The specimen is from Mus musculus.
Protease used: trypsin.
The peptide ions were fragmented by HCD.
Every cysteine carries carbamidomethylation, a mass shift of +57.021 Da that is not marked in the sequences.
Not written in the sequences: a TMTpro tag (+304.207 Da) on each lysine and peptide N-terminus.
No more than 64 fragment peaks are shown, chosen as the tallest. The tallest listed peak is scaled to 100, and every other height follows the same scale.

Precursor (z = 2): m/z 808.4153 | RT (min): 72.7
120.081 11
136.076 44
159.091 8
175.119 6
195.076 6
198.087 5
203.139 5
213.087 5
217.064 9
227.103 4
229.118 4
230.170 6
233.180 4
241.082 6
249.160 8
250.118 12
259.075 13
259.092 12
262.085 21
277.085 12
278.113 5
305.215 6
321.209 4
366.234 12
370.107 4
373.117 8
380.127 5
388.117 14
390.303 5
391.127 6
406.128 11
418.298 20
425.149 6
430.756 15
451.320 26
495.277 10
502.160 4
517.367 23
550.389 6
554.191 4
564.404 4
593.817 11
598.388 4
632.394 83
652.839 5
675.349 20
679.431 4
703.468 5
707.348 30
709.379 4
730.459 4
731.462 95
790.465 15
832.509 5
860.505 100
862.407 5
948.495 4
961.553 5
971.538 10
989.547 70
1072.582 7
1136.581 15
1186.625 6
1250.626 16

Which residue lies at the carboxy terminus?
A (alanine).

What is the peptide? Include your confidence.
LVDVEEM(ox)NYLA - 99%

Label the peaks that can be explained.
immonium Y = 136.076 | y2 = 203.139 | int VE = 229.118 | int EE-18 = 241.082 | int NY-28 = 250.118 | int EM(ox)-18 = 259.075 | int EE = 259.092 | int M(ox)N = 262.085 | int EM(ox) = 277.085 | int NY = 278.113 | intact tag = 305.215 | int EM(ox)N-18 = 373.117 | int EEM(ox)-18 = 388.117 | a1 = 390.303 | int EM(ox)N = 391.127 | int EEM(ox) = 406.128 | b1 = 418.298 | int M(ox)NY = 425.149 | b2 = 517.367 | int EM(ox)NY = 554.191 | b3 = 632.394 | a4 = 703.468 | b4 = 731.462 | a5 = 832.509 | b5 = 860.505 | a6 = 961.553 | b6-18 = 971.538 | b6 = 989.547 | b7-64 = 1072.582 | b7 = 1136.581 | b8-64 = 1186.625 | b8 = 1250.626